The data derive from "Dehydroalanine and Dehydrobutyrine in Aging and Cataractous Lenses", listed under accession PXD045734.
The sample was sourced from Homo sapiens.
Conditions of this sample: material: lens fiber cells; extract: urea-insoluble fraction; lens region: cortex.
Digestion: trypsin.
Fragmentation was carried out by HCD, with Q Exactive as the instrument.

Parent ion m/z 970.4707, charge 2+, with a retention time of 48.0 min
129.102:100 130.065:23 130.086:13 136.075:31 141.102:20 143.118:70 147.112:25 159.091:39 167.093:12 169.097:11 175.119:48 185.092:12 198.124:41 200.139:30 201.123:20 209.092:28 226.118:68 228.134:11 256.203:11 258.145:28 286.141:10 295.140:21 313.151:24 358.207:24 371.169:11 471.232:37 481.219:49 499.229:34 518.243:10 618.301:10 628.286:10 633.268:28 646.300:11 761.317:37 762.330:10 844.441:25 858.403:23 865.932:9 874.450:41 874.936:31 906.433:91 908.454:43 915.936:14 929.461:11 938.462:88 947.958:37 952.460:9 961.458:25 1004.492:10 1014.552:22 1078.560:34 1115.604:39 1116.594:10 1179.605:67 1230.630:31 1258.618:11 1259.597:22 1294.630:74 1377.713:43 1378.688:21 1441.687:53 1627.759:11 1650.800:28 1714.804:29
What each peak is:
147.112: y1 +K
908.454: y7
1078.560: y9 +GL
1179.605: y10 +T
1294.630: y11 +D
1441.687: y12 +F
1627.759: y13 +W
1714.804: y14 +S
906.433: y15++ +P
226.118: b2 +(cam)-AP
313.151: b3 +S
499.229: b4 +W
646.300: b5 +F
761.317: b6 +D
129.102: y1-H2O
130.086: y1-NH3
258.145: y2-H2O
1004.492: y8-NH3
1014.552: y9-CH4SO
1115.604: y10-CH4SO
1230.630: y11-CH4SO
1650.800: y14-CH4SO
295.140: b3-H2O
481.219: b4-H2O
628.286: b5-H2O
198.124: a2
471.232: a4
618.301: a5
938.462: p-CH4SO++
961.458: p-H2O++
185.092: int PS
201.123: int LS
371.169: int PSW
633.268: int PSWFD
159.091: Imm-W
Proposed peptide: (cam)-APSWFDTGLSEM(ox)RLEK
ID confidence: 0.80